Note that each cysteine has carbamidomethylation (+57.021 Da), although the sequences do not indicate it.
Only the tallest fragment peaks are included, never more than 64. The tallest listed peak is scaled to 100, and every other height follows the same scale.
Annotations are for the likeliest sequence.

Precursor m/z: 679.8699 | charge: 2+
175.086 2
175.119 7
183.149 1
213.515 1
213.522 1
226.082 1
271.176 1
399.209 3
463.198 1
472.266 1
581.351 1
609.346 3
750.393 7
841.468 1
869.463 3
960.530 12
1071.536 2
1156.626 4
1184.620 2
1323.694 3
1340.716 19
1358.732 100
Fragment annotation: {"175.119": "y(1) +R", "750.393": "y(5)", "960.530": "y(7) +PI", "399.209": "b(3) +QNR", "609.346": "b(5) +PI", "869.463": "b(7) +PY", "1071.536": "b(8) +W(+15.99)", "1184.620": "b(9) +I", "271.176": "y(2)-NH3", "472.266": "y(3)-H2O", "226.082": "b(2)-NH3", "581.351": "a(5)", "841.468": "a(7)", "1156.626": "a(9)", "1358.732": "prec", "463.198": "int. PYW(+15.99)"}
Possible sequences:
1) QNRPIPYW(+15.99)IR	highly likely, 90%
PTMs: oxidation on W8
Molecular formula: C63H95N19O15
Explained intensity: 84%
Bonds covered: 5 of 9
Order taken from the database: Q1-R3, P4-I5, P6-Y7

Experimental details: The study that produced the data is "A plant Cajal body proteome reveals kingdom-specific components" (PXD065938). Sample organism: Nicotiana benthamiana. Sample conditions: material: leaf; extract: streptavidin-enriched biotinylated proteins; treatment: biotin labelling; method: Q Exactive HF, top7; pooled peak list. The proteins underwent trypsin digestion. Fragments with a clear isotope pattern were recalculated as singly charged ions.